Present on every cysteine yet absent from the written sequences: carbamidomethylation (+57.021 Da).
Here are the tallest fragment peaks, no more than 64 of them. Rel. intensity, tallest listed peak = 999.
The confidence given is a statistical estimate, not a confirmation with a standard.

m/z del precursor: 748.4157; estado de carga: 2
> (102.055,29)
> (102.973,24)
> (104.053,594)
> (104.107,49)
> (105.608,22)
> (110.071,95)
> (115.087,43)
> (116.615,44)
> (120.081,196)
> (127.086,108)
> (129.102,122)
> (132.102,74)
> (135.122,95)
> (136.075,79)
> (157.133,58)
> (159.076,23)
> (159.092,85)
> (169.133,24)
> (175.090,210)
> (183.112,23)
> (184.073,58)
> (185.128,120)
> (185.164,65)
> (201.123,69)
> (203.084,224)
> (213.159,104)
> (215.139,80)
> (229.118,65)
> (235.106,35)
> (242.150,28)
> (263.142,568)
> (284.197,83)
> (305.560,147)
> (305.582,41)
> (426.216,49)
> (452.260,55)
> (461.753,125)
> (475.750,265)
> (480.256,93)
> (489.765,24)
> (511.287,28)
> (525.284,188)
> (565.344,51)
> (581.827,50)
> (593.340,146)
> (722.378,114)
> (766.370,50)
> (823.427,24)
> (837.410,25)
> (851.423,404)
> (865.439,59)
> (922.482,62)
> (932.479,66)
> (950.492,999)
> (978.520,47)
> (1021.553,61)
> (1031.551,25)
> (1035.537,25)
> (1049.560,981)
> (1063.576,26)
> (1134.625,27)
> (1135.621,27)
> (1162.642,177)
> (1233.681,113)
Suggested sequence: ALTGHLEEVVLAML (very high)
Formula: C67H114N16O20S | Monoisotopic mass: 1494.8116 Da | Precursor mass error: +3.5 ppm | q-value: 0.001 | Source protein: Annexin A1 (Anxa1, P10107) | Protein positions: 99-112 | Species: Mus musculus | Measured neutral mass: 1494.817 Da | Order not shown by the fragments: A1-L2, T3-H5
Fragment assignments:
102.055,immonium E
104.053,immonium M
110.071,immonium H
132.102,y1
157.133,a2
159.076,int. TG
175.090,int. AM-CO
185.128,b2
185.164,int. VL-CO
201.123,int. EV-CO
203.084,int. AM
213.159,int. VL
215.139,int. LT
229.118,int. EV
263.142,y2
284.197,int. VLA
426.216,b8++
452.260,a5
475.750,b9++
480.256,b5
525.284,b10++
565.344,a6
581.827,b11++
593.340,b6
722.378,b7
823.427,a8
851.423,b8
932.479,b9-H2O
950.492,b9
1031.551,b10-H2O
1049.560,b10
1135.621,y10-H2O
1162.642,b11
1233.681,b12

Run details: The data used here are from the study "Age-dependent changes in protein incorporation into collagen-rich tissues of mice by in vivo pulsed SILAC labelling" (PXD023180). The sample derives from Mus musculus. The sample: treatment: pulsed SILAC heavy lysine diet. The digest was prepared with trypsin. Fragmentation method: HCD.